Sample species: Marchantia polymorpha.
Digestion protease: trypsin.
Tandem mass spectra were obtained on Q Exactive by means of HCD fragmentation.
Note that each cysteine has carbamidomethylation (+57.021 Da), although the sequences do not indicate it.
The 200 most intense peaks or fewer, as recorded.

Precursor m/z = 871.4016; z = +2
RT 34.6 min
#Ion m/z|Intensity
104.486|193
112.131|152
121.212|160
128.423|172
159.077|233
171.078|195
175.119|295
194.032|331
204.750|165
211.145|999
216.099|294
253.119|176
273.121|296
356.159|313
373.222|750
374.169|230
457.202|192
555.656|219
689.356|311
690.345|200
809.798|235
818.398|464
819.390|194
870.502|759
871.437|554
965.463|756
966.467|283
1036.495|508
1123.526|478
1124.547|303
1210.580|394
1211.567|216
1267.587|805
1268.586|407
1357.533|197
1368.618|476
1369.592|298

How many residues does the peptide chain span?
It has 17 residues.

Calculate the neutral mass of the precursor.
Evaluating 2 × (m/z − 1.00728) gives 1740.789 Da.

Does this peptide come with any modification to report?
None.

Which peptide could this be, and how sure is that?
SANTTGSSAFETSQPTR 0.99

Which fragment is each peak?
b2: 159.077
y1: 175.119
internal NT: 216.099
b3: 273.121
b4-H2O: 356.159
y3: 373.222
b4: 374.169
b5-H2O: 457.202
y6: 689.356
y7: 818.398
y8: 965.463
y8 iso1: 966.467
y9: 1036.495
y10: 1123.526
y11: 1210.580
y12: 1267.587
y12 iso1: 1268.586
y13: 1368.618
b14: 1369.592